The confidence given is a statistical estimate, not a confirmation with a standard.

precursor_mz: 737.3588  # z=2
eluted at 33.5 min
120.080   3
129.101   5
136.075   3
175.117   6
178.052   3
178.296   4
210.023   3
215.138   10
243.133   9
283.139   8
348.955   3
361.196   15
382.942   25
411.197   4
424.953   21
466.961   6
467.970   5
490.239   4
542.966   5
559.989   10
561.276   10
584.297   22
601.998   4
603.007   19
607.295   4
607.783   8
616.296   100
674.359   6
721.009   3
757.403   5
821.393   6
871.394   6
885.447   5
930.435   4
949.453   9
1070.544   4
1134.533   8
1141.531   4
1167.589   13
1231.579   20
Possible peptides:
- IEPGQQM[Oxidation]IAEWR	0.99
PTMs: oxidation on M7
Precursor error: -3.5 ppm
Matched intensity: 65%
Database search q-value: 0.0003
Precursor neutral mass: 1472.703 Da
Identified fragments: {"y1": 175.117, "a2": 215.138, "b2": 243.133, "int. PGQ": 283.139, "y2": 361.196, "y6²⁺": 411.197, "y3": 490.239, "y4": 561.276, "y10-CH4SO²⁺": 584.297, "y10-H2O²⁺": 607.295, "y10-NH3²⁺": 607.783, "y10²⁺": 616.296, "y5": 674.359, "y6": 821.393, "y7-CH4SO": 885.447, "y7": 949.453, "y9": 1134.533, "y10-CH4SO": 1167.589, "y10": 1231.579}

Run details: Digestion protease: trypsin. These are HCD spectra acquired on LTQ Orbitrap Elite.